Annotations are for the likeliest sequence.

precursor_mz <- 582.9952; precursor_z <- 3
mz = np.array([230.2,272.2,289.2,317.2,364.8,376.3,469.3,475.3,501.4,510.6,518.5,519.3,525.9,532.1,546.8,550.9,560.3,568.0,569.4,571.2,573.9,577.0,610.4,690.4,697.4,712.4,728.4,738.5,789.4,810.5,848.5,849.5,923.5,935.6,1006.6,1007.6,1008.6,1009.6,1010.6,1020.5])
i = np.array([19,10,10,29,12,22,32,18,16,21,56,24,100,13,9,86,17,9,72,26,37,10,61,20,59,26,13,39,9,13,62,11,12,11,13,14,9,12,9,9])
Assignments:
y2	272.2
y5	610.4
y6	697.4
y7	810.5
y9++	518.5
y10++	546.8
b1	317.2
b3	501.4
b6	712.4
b8++	469.3
b9++	525.9
b10++	569.4
b13++	738.5
b10-H2O++	560.3
a1	289.2
p-H2O+++	577.0
Candidates:
#1 [+229.1629]-SPSPGGPQLSPQLPR 99%
Mods: a TMT 6/10/11-plex tag on the N-terminus | Precursor mass error: +0.6 ppm | Intensity explained: 53% | Backbone bonds with an ion: 8 of 14 | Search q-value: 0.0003 | From protein: Nck-associated protein 5-like (NCKAP5L, Q9HCH0) | Location: 468-482 | Observed mass: 1745.964 Da | Order not shown by the fragments: P2-S3, P4-G5, P7-Q8, P11-L13, P14-R15

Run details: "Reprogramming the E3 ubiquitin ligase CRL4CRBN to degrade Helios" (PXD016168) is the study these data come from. The sample comes from Homo sapiens. Recorded for this sample: run type: fraction series; strain: Jurkat; material: cells; health: T-cell acute lymphoblastic leukemia cell line; time: 4 hours; tmt channels: vehicle (DMSO) x3, ALV1 1 µM, ALV2 1 µM; fraction: 7. Peptides were produced with trypsin as the protease. Instrument: Orbitrap Fusion Lumos (fragmentation by CID). Fragment tolerance: 0.5 m/z.